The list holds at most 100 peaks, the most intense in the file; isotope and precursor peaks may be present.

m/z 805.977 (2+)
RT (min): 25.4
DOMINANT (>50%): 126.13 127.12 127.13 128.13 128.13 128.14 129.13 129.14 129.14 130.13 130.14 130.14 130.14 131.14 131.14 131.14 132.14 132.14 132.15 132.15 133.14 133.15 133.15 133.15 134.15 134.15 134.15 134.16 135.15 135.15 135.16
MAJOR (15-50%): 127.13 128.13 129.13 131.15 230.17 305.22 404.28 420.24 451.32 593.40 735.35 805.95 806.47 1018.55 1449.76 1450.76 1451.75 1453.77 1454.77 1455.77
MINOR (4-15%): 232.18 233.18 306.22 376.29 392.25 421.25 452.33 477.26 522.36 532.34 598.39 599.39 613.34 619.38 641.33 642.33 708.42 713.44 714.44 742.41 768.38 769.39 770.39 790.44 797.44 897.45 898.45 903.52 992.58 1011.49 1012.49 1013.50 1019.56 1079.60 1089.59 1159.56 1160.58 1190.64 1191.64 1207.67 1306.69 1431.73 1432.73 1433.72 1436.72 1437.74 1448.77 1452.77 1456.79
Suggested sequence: (tmtpro)-VQSGNIN(deam)AAK(tmtpro) (prob. 99%)
Chemical formula: C57[13C]14H121N15[15N]4O22
Bonds covered: 8 of 9
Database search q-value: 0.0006
Assigned peaks:
| m/z | ion |
|---|---|
| 126.13 | reporter ion |
| 127.12 | reporter ion |
| 127.13 | reporter ion |
| 127.13 | reporter ion |
| 128.13 | reporter ion |
| 128.13 | reporter ion |
| 128.13 | reporter ion |
| 128.14 | reporter ion |
| 129.13 | reporter ion |
| 129.13 | reporter ion |
| 129.14 | reporter ion |
| 129.14 | reporter ion |
| 130.13 | reporter ion |
| 130.14 | reporter ion |
| 130.14 | reporter ion |
| 130.14 | reporter ion |
| 131.14 | reporter ion |
| 131.14 | reporter ion |
| 131.14 | reporter ion |
| 131.15 | reporter ion |
| 132.14 | reporter ion |
| 132.14 | reporter ion |
| 132.15 | reporter ion |
| 132.15 | reporter ion |
| 133.14 | reporter ion |
| 133.15 | reporter ion |
| 133.15 | reporter ion |
| 133.15 | reporter ion |
| 134.15 | reporter ion |
| 134.15 | reporter ion |
| 134.15 | reporter ion |
| 134.16 | reporter ion |
| 135.15 | reporter ion |
| 135.15 | reporter ion |
| 135.16 | reporter ion |
| 305.22 | whole tag |
| 306.22 | whole tag+i |
| 376.29 | a1 |
| 404.28 | b1 |
| 451.32 | y1 |
| 452.33 | y1+i |
| 522.36 | y2 |
| 532.34 | b2 |
| 593.40 | y3 |
| 619.38 | b3 |
| 708.42 | y4 |
| 790.44 | b5 |
| 903.52 | b6 |
| 992.58 | y7 |
| 1018.55 | b7 |
| 1019.56 | b7+i |
| 1079.60 | y8 |
| 1089.59 | b8 |
| 1190.64 | y9-17 |
| 1191.64 | y9-17+i |
| 1207.67 | y9 |

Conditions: Species: Homo sapiens. Experimental condition: material: cells. Digested with trypsin. Fragmentation = HCD.